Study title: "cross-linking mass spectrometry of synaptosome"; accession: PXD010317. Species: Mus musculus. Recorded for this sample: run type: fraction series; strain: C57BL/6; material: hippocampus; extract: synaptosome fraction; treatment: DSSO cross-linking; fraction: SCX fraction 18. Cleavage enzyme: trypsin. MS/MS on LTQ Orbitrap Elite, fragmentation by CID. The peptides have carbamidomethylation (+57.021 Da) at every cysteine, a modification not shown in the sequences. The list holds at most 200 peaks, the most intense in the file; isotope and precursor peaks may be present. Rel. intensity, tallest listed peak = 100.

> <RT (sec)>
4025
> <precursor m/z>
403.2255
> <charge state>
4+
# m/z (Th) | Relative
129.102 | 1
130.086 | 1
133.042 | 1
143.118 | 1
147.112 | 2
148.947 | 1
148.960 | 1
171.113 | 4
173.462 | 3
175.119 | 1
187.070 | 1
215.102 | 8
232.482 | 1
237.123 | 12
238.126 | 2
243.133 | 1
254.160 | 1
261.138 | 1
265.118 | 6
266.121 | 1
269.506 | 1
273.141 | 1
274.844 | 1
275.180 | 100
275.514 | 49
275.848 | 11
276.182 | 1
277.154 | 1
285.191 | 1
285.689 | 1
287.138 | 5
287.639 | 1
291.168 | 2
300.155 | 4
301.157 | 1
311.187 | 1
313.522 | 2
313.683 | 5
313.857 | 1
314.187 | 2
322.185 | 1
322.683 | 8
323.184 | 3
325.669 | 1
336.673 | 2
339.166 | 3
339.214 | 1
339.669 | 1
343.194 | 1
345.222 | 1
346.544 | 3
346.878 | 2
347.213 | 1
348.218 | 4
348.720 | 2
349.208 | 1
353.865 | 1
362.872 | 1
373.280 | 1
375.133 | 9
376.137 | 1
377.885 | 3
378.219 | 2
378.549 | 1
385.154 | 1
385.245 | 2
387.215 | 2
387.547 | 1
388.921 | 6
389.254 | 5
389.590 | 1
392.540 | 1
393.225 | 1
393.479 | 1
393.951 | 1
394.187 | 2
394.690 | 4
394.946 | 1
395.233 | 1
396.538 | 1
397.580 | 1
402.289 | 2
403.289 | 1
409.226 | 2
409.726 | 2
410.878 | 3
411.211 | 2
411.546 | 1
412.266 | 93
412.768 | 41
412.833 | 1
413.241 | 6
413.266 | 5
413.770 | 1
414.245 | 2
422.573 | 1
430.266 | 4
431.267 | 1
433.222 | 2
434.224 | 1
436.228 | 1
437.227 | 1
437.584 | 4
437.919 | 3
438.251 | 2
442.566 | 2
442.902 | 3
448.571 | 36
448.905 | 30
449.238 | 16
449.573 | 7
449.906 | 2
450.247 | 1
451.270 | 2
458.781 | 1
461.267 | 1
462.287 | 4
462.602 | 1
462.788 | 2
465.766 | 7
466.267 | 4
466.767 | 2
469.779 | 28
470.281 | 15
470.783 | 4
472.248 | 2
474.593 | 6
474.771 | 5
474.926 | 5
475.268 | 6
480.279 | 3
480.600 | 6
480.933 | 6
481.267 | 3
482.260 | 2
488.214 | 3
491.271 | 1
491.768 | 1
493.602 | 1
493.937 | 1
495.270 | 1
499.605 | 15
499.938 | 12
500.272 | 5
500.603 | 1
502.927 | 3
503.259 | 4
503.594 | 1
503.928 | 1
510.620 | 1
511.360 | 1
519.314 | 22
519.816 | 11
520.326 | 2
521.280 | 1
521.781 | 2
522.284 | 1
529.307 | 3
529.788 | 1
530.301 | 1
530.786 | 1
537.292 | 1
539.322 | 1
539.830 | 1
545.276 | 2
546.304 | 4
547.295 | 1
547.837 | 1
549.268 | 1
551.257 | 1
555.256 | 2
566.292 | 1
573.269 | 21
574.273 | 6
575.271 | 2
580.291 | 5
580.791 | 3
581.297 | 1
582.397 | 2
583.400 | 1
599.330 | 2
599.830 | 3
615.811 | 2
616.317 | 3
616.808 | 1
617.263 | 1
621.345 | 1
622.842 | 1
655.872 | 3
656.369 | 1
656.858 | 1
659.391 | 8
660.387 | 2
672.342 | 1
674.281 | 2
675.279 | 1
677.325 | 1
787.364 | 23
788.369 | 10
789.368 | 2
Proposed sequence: LGELCVDPRPAVRK
Confidence: 0.99
Lower-ranked matches: none
PTMs: only the fixed ones; Monoisotopic mass: 1608.8770 Da; Mass error: -2.5 ppm; Intensity explained: 62%; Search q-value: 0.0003; Protein match: Protein MON2 homolog (Mon2, Q80TL7); Location: 1027-1040; Species: Mus musculus; Precursor neutral mass: 1608.873 Da; Stretches of unproven order: P8-R9, P10-R13
What each peak is: y1-H2O at 129.102; y1-NH3 at 130.086; immonium C(cam) at 133.042; a2 at 143.118; y1 at 147.112; b2 at 171.113; GE internal at 187.070; VD internal at 215.102; EL internal at 243.133; PR internal at 254.160; y7³⁺ at 275.180; y7³⁺ iso1 at 275.514; y7³⁺ iso2 at 275.848; y7³⁺ iso3 at 276.182; y5²⁺ at 285.689; b3 at 300.155; b3 iso1 at 301.157; y8³⁺ at 313.522; y8³⁺ iso1 at 313.857; y9³⁺ at 346.544; y9³⁺ iso1 at 346.878; y9³⁺ iso2 at 347.213; CVD internal at 375.133; CVD internal iso1 at 376.137; a4 at 385.245; b4-H2O at 395.233; y7²⁺ at 412.266; y7²⁺ iso1 at 412.768; b4 at 413.241; y7²⁺ iso2 at 413.266; y7²⁺ iso3 at 413.770; b4 iso1 at 414.245; y11³⁺ at 437.584; y11³⁺ iso1 at 437.919; y11³⁺ iso2 at 438.251; y8-NH3²⁺ at 461.267; y8²⁺ at 469.779; y8²⁺ iso1 at 470.281; y8²⁺ iso2 at 470.783; y12³⁺ at 480.600; y12³⁺ iso1 at 480.933; y12³⁺ iso2 at 481.267; LCVD internal at 488.214; y13³⁺ at 499.605; y13³⁺ iso1 at 499.938; y13³⁺ iso2 at 500.272; y13³⁺ iso3 at 500.603; y9²⁺ at 519.314; y9²⁺ iso1 at 519.816; a5 at 545.276; b5-H2O at 555.256; b5 at 573.269; b5 iso1 at 574.273; b5 iso2 at 575.271; y10²⁺ at 599.330; y10²⁺ iso1 at 599.830; y11²⁺ at 655.872; y11²⁺ iso1 at 656.369; b6 at 672.342; b7 at 787.364; b7 iso1 at 788.369; b7 iso2 at 789.368